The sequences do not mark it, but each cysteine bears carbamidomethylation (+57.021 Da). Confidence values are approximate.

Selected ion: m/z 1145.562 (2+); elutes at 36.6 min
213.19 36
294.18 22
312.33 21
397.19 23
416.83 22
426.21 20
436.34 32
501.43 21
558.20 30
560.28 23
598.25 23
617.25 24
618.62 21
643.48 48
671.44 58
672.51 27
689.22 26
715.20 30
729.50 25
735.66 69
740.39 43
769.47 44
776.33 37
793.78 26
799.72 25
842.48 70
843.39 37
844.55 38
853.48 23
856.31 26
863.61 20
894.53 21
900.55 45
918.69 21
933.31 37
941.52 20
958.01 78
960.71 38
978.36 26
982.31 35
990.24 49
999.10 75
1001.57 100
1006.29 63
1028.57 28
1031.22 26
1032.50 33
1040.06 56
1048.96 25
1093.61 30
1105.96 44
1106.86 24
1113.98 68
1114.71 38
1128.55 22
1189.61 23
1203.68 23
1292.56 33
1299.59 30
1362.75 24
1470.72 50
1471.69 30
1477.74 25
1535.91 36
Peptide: IVVNCGIGDAAQNDKGLEAAM(ox)K
Estimated probability: 0.99
Other candidates: none
Chemical formula: C94H160N28O34S2; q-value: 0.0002; Species: Arabidopsis thaliana; Measured neutral mass: 2289.109 Da; Residues the ladder does not order: I1-V2, C5-G6, I7-G8, A10-N13, G16-E18, M21-K22
Assignments:
213.19 36 b2+
294.18 22 y2+
312.33 21 b3+
397.19 23 none
416.83 22 none
426.21 20 b4+
436.34 32 y4+
501.43 21 none
558.20 30 none
560.28 23 none
598.25 23 none
617.25 24 none
618.62 21 none
643.48 48 b6+
671.44 58 none
672.51 27 none
689.22 26 none
715.20 30 none
729.50 25 none
735.66 69 y7+
740.39 43 none
769.47 44 none
776.33 37 none
793.78 26 none
799.72 25 none
842.48 70 none
843.39 37 none
844.55 38 none
853.48 23 none
856.31 26 none
863.61 20 y8+
894.53 21 none
900.55 45 a9+
918.69 21 none
933.31 37 y18++
941.52 20 none
958.01 78 none
960.71 38 none
978.36 26 y9+
982.31 35 none
990.24 49 y19++
999.10 75 b20++
1001.57 100 none
1006.29 63 none
1028.57 28 none
1031.22 26 none
1032.50 33 none
1040.06 56 none
1048.96 25 none
1093.61 30 none
1105.96 44 none
1106.86 24 none
1113.98 68 none
1114.71 38 none
1128.55 22 none
1189.61 23 none
1203.68 23 y11-NH3+
1292.56 33 none
1299.59 30 none
1362.75 24 y13+
1470.72 50 none
1471.69 30 none
1477.74 25 y14+
1535.91 36 none

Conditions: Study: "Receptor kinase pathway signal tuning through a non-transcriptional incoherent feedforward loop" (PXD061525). Taxonomy: Arabidopsis thaliana. The peptides come from proteins digested with trypsin. Acquired on Orbitrap Fusion. The fragment scans are low resolution (about ±0.5 m/z).